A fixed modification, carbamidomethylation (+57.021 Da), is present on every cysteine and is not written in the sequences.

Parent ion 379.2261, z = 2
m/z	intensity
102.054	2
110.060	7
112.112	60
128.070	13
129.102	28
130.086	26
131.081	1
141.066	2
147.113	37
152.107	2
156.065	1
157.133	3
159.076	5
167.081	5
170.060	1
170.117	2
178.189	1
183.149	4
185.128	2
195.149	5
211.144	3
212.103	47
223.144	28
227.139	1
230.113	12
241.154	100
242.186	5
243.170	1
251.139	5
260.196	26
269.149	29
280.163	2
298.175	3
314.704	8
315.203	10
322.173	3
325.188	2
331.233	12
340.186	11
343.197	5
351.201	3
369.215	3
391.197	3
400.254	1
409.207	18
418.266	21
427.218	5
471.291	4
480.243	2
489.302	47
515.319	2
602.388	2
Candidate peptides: {"ELPSALK": 0.55, "ELPSLAK": 0.20}
Fragment matches (top candidate): y1 at 147.113; y2 at 260.196; y3 at 331.233; y4 at 418.266; y5 at 515.319; y6++ at 314.704; b3 at 340.186; b4 at 427.218; y1-H2O at 129.102; y1-NH3 at 130.086; y2-H2O at 242.186; y2-NH3 at 243.170; y4-H2O at 400.254; b3-H2O at 322.173; b4-H2O at 409.207; b5-H2O at 480.243; a1 at 102.054; int. LPS-H2O at 280.163; int. LPS at 298.175; int. LPSA at 369.215

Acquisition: Sample details: material: cells. Digestion was done with trypsin. Note that the instrument was Orbitrap Fusion Lumos.